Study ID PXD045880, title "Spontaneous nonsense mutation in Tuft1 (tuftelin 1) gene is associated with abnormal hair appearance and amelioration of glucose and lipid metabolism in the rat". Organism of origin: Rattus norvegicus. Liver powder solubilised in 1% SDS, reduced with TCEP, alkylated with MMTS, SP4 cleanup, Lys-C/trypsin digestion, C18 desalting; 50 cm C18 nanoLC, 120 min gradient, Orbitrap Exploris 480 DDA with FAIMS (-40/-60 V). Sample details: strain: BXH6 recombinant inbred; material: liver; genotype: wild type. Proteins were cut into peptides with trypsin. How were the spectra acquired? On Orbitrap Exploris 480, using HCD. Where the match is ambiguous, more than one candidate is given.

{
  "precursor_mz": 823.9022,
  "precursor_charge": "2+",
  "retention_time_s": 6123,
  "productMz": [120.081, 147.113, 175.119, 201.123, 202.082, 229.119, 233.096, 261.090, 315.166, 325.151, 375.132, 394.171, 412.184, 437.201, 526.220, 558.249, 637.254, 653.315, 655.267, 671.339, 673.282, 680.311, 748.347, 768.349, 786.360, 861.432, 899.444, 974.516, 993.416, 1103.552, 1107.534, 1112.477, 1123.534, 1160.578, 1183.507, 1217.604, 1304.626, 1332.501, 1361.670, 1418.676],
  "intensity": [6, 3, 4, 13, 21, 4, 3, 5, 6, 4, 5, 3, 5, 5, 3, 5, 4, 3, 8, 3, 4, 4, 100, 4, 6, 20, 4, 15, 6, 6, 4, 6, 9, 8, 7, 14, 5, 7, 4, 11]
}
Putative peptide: EVGGSGGELIPVDC[+45.9877]LR (confidence 99%)
Mods: methylthio (MMTS) blocking on C14 | Molecular formula: C68H115N19O24S2 | Theoretical neutral mass: 1645.7804 Da | Precursor error: +5.7 ppm | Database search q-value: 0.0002 | Neutral mass: 1645.790 Da | Residues whose order the peaks leave open: E1-V2, P11-D13, C14-L15
Ions assigned:
| m/z | ion |
|---|---|
| 175.119 | y(1) |
| 437.201 | y(3) |
| 748.347 | y(6) |
| 861.432 | y(7) |
| 974.516 | y(8) |
| 1103.552 | y(9) |
| 1160.578 | y(10) |
| 1217.604 | y(11) |
| 1304.626 | y(12) |
| 1361.670 | y(13) |
| 1418.676 | y(14) |
| 229.119 | b(2) |
| 673.282 | b(8) |
| 786.360 | b(9) |
| 899.444 | b(10) |
| 325.151 | b(4)-H2O |
| 412.184 | b(5)-H2O |
| 526.220 | b(7)-H2O |
| 655.267 | b(8)-H2O |
| 768.349 | b(9)-H2O |
| 201.123 | a(2) |
| 202.082 | internal GGS |